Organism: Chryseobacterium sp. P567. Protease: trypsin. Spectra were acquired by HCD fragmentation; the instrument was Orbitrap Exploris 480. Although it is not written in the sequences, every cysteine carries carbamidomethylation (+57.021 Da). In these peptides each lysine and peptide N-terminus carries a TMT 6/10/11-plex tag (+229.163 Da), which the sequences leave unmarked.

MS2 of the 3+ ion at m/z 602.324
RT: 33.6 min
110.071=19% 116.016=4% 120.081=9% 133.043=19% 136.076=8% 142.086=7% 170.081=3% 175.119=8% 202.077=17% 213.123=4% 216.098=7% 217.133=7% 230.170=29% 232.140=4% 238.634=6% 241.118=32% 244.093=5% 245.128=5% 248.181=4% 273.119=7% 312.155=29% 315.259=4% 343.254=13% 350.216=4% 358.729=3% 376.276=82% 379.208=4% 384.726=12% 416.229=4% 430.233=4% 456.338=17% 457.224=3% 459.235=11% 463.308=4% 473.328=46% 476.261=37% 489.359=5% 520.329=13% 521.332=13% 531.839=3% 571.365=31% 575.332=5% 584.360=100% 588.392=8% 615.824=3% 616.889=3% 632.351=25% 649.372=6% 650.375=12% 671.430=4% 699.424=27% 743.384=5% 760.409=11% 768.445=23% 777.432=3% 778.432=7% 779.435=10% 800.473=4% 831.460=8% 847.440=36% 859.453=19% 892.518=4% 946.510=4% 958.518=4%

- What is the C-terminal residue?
  Arginine (R)

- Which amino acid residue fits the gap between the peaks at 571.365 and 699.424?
  Observed 128.059, residue mass 128.059, matched to glutamine (Q).

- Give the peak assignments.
  y1 +R: 175.119
y2 +G: 232.140
y3 +F: 379.208
y4 +P: 476.261
y4^2: 238.634
y5 +V: 575.332
y6 +G: 632.351
y7 +Q: 760.409
y8 +S: 847.440
y9 +V: 946.510
b1 +I: 343.254
b2 +I: 456.338
b3 +D: 571.365
b4 +Q: 699.424
b5 +C: 859.453
b6 +V: 958.518
y4-NH3: 459.235
y7-NH3: 743.384
a1: 315.259
a4: 671.430
a5: 831.460
internal-SQG: 273.119
imm F: 120.081
imm C(cam): 133.043
intact tag: 230.170

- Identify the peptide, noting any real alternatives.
  IIDQCVSQGVPFGR
Probability correct: 99%

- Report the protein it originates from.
  succinate dehydrogenase (EG352_12545, A0AAD0YW49, Chryseobacterium indologenes), residues 124 to 137 (other genes whose proteins hold it: 2).

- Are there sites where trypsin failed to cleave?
  Missed cleavages: none.